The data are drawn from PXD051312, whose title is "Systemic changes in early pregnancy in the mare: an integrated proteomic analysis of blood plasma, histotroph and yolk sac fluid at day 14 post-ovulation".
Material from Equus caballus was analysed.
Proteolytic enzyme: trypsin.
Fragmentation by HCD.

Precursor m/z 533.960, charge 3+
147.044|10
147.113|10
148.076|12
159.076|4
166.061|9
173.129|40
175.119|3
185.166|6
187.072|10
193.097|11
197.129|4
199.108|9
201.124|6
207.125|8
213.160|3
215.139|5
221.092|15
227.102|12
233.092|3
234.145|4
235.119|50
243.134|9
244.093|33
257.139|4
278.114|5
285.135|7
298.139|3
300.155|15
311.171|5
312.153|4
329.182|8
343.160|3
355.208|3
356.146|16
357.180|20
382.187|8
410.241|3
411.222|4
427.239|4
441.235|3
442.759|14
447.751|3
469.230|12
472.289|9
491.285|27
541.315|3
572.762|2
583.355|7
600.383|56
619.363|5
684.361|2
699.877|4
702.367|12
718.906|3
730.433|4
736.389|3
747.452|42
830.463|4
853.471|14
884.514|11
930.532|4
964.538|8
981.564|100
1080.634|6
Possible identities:
1. YGGELVPHFPTRVK (99%)
Modifications: none
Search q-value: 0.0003
Source protein: Filamin B (FLNB, A0A5F5PVA4)
Protein's organism: Equus caballus
Residues whose order the peaks leave open: E4-L5, P10-V13
Annotation: 147.11 -> y1+, 159.08 -> internal GE-CO, 185.17 -> internal LV-CO, 187.07 -> internal GE, 193.10 -> a2+, 197.13 -> internal VP, 199.11 -> internal PT, 207.13 -> internal PH-CO, 213.16 -> internal LV, 215.14 -> internal EL-CO, 221.09 -> b2+, 235.12 -> internal PH, 243.13 -> internal EL, 244.09 -> internal GGE, 257.14 -> internal HF-CO, 278.11 -> b3+, 285.14 -> internal HF, 300.16 -> internal GEL, 355.21 -> internal PTR, 357.18 -> internal GGEL, 382.19 -> internal PHF, 442.76 -> y7++, 491.29 -> y8++, 583.36 -> y5-NH3+, 600.38 -> y5+, 718.91 -> y13++, 730.43 -> y6-NH3+, 736.39 -> internal PHFPTR, 747.45 -> y6+, 884.51 -> y7+, 964.54 -> y8-NH3+, 981.56 -> y8+, 1080.63 -> y9+